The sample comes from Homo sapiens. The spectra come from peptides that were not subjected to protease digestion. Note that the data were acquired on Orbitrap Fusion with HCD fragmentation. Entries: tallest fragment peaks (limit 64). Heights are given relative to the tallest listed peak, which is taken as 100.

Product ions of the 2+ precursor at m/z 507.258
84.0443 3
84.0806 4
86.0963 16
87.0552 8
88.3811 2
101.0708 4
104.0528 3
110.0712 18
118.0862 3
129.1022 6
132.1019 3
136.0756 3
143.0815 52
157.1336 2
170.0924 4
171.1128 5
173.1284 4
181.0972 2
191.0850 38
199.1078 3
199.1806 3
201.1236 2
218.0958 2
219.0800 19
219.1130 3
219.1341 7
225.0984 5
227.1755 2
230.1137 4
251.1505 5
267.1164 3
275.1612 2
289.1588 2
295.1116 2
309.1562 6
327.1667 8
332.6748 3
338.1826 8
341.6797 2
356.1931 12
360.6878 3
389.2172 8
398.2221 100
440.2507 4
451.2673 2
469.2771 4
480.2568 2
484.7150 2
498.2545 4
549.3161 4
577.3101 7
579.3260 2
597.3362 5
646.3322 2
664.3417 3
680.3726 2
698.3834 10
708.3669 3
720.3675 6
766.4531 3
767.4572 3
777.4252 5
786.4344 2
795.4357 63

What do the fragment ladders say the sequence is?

Precursor neutral mass is 1012.501 Da (m/z 507.258, charge state 2+).

Here is the y series, read from the C-terminus and starting from water plus a proton (19.018):
y1 132.1019: +113.0841 = L/I
y2 219.1341: +87.0322 = S
y3 356.1931: +137.0590 = H
y4 469.2771: +113.0840 = L/I
y5 597.3362: +128.0591 = Q
y6 698.3834: +101.0472 = T
y7 795.4357: +97.0523 = P
From the last y ion up to MH+: 218.07 = a mass that would fit A + M(+15.99), or M + S

That gives <gap 218.07>PTQLHSL; these steps do not settle the rest. L stands for leucine or isoleucine, which have the same mass.

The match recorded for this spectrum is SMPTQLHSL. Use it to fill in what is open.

218.07 = SM (calculated 218.073)
Calculated mass 1012.501 Da; observed 1012.501 Da.

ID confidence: very strong
Interpreted peaks:
* 84.04 = imm. Q-NH3
* 86.10 = imm. L/I
* 101.07 = imm. Q
* 104.05 = imm. M
* 110.07 = imm. H
* 132.10 = y1
* 171.11 = internal-PT-CO
* 181.10 = internal-PT-H2O
* 191.09 = a2
* 199.11 = internal-PT
* 201.12 = y2-H2O
* 219.08 = b2
* 219.13 = y2
* 225.10 = internal-HS
* 230.11 = internal-TQ
* 251.15 = internal-LH
* 309.16 = internal-PTQ-H2O
* 327.17 = internal-PTQ
* 338.18 = y3-H2O
* 356.19 = y3
* 389.22 = y7-H2O^2
* 398.22 = y7^2
* 440.25 = internal-PTQL
* 451.27 = y4-H2O
* 469.28 = y4
* 480.26 = internal-TQLH
* 498.25 = prec-H2O^2
* 577.31 = internal-PTQLH
* 579.33 = y5-H2O
* 597.34 = y5
* 664.34 = internal-PTQLHS
* 680.37 = y6-H2O
* 698.38 = y6
* 777.43 = y7-H2O
* 795.44 = y7